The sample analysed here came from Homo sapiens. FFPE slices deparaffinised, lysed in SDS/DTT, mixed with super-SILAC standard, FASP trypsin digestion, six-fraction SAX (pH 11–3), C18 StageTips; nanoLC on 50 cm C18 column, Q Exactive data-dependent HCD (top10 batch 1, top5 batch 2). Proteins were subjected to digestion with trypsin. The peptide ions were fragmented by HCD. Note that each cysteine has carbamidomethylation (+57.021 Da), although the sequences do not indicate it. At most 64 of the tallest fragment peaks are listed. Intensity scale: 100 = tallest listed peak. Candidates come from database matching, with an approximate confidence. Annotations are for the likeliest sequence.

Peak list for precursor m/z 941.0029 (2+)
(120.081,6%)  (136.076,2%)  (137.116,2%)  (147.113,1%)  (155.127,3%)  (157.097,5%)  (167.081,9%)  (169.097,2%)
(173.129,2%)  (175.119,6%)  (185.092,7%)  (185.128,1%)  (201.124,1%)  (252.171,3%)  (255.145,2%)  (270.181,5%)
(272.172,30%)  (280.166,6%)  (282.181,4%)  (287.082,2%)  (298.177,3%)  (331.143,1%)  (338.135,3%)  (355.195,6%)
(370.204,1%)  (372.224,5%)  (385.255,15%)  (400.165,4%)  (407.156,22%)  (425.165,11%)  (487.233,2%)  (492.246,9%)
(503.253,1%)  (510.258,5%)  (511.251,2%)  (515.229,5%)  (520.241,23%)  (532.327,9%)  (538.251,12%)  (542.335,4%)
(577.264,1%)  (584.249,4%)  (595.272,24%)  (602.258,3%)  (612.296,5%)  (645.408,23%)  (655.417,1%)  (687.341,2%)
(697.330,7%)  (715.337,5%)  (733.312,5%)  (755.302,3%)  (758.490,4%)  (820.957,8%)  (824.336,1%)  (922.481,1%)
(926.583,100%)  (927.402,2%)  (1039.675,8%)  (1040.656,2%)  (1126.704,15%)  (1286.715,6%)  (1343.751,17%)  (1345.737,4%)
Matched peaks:
175.119	y1 +R
272.172	y2 +P
385.255	y3 +L
532.327	y4 +F
645.408	y5 +L
758.490	y6 +I
926.583	y8 +PA
1039.675	y9 +I
1126.704	y10 +S
1343.751	y12 +GC
820.957	y15 2+ +PSL
338.135	b3 +(pyro)-QEP
425.165	b4 +S
538.251	b5 +L
595.272	b6 +G
755.302	b7 +C
255.145	y2-NH3
407.156	b4-H2O
520.241	b5-H2O
577.264	b6-H2O
510.258	a5
157.097	internal-PS-CO
167.081	internal-PS-H2O
169.097	internal-PA
173.129	internal-SL-CO
185.092	internal-PS
185.128	internal-AI
201.124	internal-SL
280.166	internal-PSL-H2O
282.181	internal-IPA
298.177	internal-PSL
331.143	internal-LGC
355.195	internal-PSLG
515.229	internal-PSLGC
542.335	internal-PAILF
602.258	internal-PSLGCS
655.417	internal-PAILFL
120.081	imm. F
Ranked matches:
1. (pyro)-QEPSLGCSIPAILFLPR, 99%
Calculated monoisotopic mass: 1879.9866 Da; Mass error: +2.5 ppm; Share of listed intensity explained: 83%; Backbone bonds with an ion: 14 of 16; Organism: Homo sapiens; Stretches of unproven order: Q1-E2, P10-A11